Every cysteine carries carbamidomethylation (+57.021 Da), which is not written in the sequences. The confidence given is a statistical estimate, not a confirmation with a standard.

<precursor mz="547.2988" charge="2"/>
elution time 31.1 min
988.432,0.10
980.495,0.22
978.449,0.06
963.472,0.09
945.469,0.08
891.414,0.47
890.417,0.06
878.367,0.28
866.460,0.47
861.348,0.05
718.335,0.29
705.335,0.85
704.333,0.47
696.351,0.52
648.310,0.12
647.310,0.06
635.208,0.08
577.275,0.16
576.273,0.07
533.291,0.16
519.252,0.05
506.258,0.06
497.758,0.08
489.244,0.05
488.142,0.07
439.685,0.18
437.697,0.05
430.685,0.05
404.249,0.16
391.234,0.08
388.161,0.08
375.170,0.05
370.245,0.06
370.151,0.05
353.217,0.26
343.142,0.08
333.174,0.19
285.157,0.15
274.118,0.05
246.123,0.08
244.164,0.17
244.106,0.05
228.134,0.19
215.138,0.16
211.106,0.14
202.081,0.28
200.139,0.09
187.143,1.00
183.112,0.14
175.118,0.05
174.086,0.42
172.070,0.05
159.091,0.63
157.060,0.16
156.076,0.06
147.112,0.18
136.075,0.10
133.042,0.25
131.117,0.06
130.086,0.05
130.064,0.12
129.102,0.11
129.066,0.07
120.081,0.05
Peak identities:
y1 +K	147.11
y4 +SGL	404.25
y5 +E	533.29
y6 +Y	696.35
y8 +GL	866.46
y9 +N	980.50
b2 +LN	228.13
b3 +G	285.16
y1-H2O	129.10
y1-NH3	130.09
y9-NH3	963.47
b2-NH3	211.11
a2	200.14
immonium Y	136.08
Putative peptide: LNGLYESGLK, secure
Chemical formula: C49H80N12O16; Theoretical neutral mass: 1092.5815 Da; Bonds covered: 7 of 9; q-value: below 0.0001

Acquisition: The sample was sourced from Caenorhabditis elegans. Sample details: material: embryos; treatment: heat stress (26 °C); extract: GFP-Trap immunoprecipitation. Proteolysis: trypsin. Data were collected with HCD fragmentation on Orbitrap Exploris 480.